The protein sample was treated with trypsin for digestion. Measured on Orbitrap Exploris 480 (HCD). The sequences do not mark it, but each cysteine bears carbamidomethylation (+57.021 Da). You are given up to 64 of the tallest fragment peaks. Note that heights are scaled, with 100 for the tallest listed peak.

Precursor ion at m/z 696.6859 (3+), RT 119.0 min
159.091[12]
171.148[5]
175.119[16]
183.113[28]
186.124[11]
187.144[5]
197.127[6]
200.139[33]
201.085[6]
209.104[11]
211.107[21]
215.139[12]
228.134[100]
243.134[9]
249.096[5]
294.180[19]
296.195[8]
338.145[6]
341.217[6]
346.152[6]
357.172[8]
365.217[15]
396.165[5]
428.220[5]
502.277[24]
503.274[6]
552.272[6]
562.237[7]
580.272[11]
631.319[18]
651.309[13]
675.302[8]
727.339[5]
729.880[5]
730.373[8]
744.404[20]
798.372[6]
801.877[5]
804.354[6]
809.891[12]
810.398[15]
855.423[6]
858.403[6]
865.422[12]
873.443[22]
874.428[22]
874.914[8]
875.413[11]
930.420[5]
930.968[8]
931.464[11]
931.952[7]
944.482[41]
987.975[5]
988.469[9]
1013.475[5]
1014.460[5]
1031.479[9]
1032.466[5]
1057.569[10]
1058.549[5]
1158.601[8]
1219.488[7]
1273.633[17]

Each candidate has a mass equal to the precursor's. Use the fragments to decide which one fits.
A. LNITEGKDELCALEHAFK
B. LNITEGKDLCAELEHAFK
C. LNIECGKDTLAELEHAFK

LNIECGKDTLAELEHAFK, labeled C. Matched b and y ion counts: 12 for A, 13 for B and 18 for C.

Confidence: 99%
Assignments:
- 183.113: y3^2+
- 186.124: int GK
- 187.144: int TL-28
- 197.127: int TL-18
- 200.139: a2
- 201.085: int AE
- 209.104: int HA
- 211.107: b2-17
- 215.139: int TL
- 228.134: b2
- 243.134: int IE
- 294.180: y2
- 338.145: int EHA
- 341.217: b3
- 346.152: int CGK
- 365.217: y3
- 428.220: y7-18^2+
- 502.277: y4
- 631.319: y5
- 729.880: y13^2+
- 744.404: y6
- 798.372: b7-17
- 809.891: y14^2+
- 810.398: y14^2+ 13C
- 873.443: y7
- 930.968: y16^2+
- 931.464: y16^2+ 13C
- 944.482: y8
- 987.975: y17^2+
- 988.469: y17^2+ 13C
- 1013.475: b9-18
- 1014.460: b9-17
- 1031.479: b9
- 1057.569: y9
- 1158.601: y10
- 1273.633: y11